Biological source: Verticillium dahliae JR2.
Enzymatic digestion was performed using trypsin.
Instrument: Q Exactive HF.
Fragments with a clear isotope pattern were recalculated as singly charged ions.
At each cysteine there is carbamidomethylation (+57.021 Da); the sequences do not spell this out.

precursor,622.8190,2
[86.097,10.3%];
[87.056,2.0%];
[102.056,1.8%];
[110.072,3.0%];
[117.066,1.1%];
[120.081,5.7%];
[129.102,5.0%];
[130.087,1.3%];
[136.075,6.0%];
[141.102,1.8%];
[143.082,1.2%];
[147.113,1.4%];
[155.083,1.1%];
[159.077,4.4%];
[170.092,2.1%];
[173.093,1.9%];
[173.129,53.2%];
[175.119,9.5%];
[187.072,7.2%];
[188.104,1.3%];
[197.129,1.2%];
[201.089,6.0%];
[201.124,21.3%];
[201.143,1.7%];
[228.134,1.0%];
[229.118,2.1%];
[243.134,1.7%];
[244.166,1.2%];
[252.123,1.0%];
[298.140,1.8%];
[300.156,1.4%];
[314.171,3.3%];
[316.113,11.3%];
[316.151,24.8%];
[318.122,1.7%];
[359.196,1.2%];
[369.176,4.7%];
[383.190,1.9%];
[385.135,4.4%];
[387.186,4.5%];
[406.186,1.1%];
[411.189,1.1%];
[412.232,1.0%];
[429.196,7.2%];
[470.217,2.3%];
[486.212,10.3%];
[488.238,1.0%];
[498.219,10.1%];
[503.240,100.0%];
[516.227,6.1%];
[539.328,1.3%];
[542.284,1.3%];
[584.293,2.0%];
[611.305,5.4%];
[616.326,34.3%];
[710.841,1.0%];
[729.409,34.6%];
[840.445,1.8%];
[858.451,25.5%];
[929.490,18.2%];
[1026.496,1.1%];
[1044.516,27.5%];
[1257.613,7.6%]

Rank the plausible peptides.
SLDAELIPACR [0.99]

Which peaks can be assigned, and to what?
y4 503.240 | a2 173.129 | y6 729.409 | y5 616.326 | y9 1044.516 | y7 858.451 | b3 316.151 | b2 201.124 | y8 929.490 | int DAE 316.113 | y4-NH3 486.212 | immonium L/I 86.097 | b5-H2O 498.219 | y1 175.119 | int DA 187.072 | int LDAE 429.196 | b5 516.227 | int AE 201.089 | b6-H2O 611.305 | b4-H2O 369.176 | b4 387.186 | int DA-CO 159.077 | int AEL 314.171 | int LD 229.118 | int AE-CO 173.093 | immonium E 102.056 | y7-H2O 840.445 | b3-H2O 298.140 | int EL 243.134 | y2-NH3 318.122 | y5-NH3++ 300.156 | a4 359.196 | y3 406.186 | y9-H2O 1026.496 | a5 488.238

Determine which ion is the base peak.
At m/z 503.240 the ion is y4, which denotes the last 4 residues (PACR), charge 1+.

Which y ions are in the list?
y1, y3, y4, y5, y6, y7, y8 and y9.

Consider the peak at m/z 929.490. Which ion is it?
The ion y8 accounts for m/z 929.490: the last 8 residues (AELIPACR), charge 1+.

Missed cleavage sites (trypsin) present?
Zero.